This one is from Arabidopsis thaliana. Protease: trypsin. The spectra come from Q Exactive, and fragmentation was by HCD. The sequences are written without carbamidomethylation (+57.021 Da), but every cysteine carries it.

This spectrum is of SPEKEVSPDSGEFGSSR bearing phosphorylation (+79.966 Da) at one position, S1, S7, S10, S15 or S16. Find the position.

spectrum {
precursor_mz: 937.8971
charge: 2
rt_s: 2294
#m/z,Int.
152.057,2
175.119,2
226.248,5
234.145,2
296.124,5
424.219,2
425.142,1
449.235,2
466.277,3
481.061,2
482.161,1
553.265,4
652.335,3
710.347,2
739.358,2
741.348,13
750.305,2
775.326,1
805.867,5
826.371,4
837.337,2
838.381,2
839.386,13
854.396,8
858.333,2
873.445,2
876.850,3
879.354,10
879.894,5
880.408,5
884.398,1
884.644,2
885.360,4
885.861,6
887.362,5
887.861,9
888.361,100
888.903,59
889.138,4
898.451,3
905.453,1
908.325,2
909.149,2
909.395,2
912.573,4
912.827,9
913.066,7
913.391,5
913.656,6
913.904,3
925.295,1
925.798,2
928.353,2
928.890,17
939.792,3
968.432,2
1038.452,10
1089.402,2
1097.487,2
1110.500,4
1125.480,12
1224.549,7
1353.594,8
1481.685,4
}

The evidence from y14++ at 741.348, y16++ at 854.396 and y11 at 1125.480 fits S1 and not S7. Agreement with y14++ at 741.348, y10 at 1038.452 and y11 at 1125.480 is found for S1 but not for S10. For y14++ at 741.348, y10 at 1038.452 and y11 at 1125.480, S1 gives a match and placement on S15 gives none. Result: site S1, S(ph)PEKEVSPDSGEFGSSR.

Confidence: very high
Peak labels: 888.90 -> precursor-H3PO4++; 928.89 -> precursor-H2O++; 741.35 -> y14++; 1125.48 -> y11; 1038.45 -> y10; 854.40 -> y16++; 1353.59 -> y13; 1224.55 -> y12; 805.87 -> y15++; 296.12 -> b3-H3PO4; 826.37 -> y8; 1481.69 -> y14; 652.34 -> b6-H3PO4; 424.22 -> b4-H3PO4; 739.36 -> b7-H3PO4; 175.12 -> y1; 750.31 -> b6; 837.34 -> b7